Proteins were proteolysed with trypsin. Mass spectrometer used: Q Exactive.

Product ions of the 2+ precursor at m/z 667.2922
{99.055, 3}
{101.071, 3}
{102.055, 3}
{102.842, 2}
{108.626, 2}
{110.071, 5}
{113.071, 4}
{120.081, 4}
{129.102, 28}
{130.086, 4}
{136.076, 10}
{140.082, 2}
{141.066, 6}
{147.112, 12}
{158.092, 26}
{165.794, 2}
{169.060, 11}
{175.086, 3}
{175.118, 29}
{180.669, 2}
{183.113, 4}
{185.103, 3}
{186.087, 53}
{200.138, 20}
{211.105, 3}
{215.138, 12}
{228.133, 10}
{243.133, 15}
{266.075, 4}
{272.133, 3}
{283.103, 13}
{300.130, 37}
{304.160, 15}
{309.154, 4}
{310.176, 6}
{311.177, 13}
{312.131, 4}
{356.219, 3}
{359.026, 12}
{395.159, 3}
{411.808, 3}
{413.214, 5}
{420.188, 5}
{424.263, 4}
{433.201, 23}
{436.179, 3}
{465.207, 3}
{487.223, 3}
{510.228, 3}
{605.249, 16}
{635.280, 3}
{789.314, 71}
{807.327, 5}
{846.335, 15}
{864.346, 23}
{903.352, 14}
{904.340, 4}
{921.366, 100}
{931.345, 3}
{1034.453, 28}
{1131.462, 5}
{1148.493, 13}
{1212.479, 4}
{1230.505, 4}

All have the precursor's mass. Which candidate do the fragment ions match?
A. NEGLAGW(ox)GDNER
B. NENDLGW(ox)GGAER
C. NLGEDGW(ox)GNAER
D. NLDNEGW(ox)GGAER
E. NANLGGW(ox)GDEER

Candidate E, NANLGGW(ox)GDEER.

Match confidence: good
Matched peaks: 175.118 y1, 304.160 y2, 433.201 y3, 605.249 y5, 807.327 y6, 864.346 y7, 921.366 y8, 1034.453 y9, 1148.493 y10, 186.087 b2, 300.130 b3, 413.214 b4, 789.314 y6-H2O, 395.159 y6-H2O 2+, 846.335 y7-H2O, 903.352 y8-H2O, 904.340 y8-NH3, 1131.462 y10-NH3, 169.060 b2-NH3, 283.103 b3-NH3, 510.228 b6-NH3, 158.092 a2, 272.133 a3, 200.138 int NL-CO, 228.133 int NL, 102.055 immonium E